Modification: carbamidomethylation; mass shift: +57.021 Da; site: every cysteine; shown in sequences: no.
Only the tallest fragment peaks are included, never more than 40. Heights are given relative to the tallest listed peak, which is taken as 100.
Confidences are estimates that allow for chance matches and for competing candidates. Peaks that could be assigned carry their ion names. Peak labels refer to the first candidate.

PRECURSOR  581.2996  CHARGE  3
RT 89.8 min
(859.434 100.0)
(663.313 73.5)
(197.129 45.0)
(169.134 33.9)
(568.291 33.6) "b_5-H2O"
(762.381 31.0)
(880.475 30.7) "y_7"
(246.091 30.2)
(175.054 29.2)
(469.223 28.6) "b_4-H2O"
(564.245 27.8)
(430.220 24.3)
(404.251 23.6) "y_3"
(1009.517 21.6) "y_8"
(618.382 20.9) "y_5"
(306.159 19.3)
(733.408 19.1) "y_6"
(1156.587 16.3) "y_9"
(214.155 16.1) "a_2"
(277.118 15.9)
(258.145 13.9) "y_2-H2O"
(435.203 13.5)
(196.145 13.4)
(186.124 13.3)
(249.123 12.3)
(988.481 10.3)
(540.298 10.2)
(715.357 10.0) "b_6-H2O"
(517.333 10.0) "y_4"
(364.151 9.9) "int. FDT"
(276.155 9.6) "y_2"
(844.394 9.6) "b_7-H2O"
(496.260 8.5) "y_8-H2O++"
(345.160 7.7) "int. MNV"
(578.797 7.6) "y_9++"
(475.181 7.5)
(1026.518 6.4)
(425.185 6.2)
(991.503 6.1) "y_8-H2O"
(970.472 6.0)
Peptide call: QIMNVFEFDTIKEK (very strong)
Calculated mass: 1740.8757 Da
Bond coverage: 8 of 13
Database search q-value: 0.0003
Residues the ladder does not order: Q1-V5, E13-K14

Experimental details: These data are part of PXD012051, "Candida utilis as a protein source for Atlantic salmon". Taxonomy: Salmo salar. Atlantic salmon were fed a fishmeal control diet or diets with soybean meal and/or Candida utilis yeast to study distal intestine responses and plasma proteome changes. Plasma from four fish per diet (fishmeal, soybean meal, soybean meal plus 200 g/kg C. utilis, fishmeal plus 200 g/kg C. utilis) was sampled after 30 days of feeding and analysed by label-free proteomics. Sample conditions: material: blood plasma. Peptides were produced with trypsin as the protease. Measurements were performed with Q Exactive as the instrument.